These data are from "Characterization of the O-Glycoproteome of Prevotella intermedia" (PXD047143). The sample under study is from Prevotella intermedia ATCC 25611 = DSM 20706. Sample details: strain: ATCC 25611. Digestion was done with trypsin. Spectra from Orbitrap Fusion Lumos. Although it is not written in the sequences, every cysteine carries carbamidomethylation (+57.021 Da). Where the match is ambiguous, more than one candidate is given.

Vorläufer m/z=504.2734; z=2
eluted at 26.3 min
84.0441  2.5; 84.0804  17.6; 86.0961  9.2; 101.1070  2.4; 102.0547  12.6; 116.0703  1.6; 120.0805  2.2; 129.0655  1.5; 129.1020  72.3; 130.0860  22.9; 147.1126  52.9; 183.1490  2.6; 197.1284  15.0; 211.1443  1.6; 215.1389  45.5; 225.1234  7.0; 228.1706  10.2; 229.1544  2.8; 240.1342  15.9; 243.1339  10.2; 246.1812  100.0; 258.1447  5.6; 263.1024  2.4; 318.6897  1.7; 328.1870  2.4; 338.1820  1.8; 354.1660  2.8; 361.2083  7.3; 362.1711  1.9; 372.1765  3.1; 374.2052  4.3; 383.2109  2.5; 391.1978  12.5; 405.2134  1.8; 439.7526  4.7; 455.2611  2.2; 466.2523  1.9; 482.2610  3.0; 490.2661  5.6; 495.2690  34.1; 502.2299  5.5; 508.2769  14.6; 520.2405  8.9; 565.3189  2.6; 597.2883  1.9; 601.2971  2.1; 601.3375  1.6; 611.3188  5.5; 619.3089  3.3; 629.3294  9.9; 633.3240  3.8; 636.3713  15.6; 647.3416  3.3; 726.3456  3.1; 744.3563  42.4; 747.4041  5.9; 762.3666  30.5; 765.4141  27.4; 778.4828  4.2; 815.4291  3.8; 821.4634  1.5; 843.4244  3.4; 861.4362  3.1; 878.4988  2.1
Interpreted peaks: y1 147.1126, y2 246.1812, y3 361.2083, y4 508.2769, y5 636.3713, y5 2+ 318.6897, y6 765.4141, y6 2+ 383.2109, y7 878.4988, y7 2+ 439.7526, b2 243.1339, b3 372.1765, b5 647.3416, b6 762.3666, b7 861.4362, y1-H2O 129.1020, y1-NH3 130.0860, y2-H2O 228.1706, y2-NH3 229.1544, y4-H2O 490.2661, y6-H2O 747.4041, y6-H2O 2+ 374.2052, b2-H2O 225.1234, b3-H2O 354.1660, b4-H2O 482.2610, b5-H2O 629.3294, b6-H2O 744.3563, b7-H2O 843.4244, a1 102.0547, a2 215.1389, precursor-H2O 2+ 495.2690, EK-H2O internal 240.1342, EK internal 258.1447, FD internal 263.1024, FDV internal 362.1711, KFD internal 391.1978, EKF internal 405.2134, EKFD internal 520.2405, immonium E-H2O 84.0441, immonium K-NH3 84.0804, immonium L/I 86.0961, immonium K 101.1070, immonium F 120.0805
Possible identities:
1. ELEKFDVK 0.99
Modifications: none; Mass error: -1.3 ppm; Protein: UDP-N-acetylmuramoylalanine--D-glutamate ligase (murD, A0A1P8JI15); Protein positions: 222-229; Order not fixed by the main ion series: none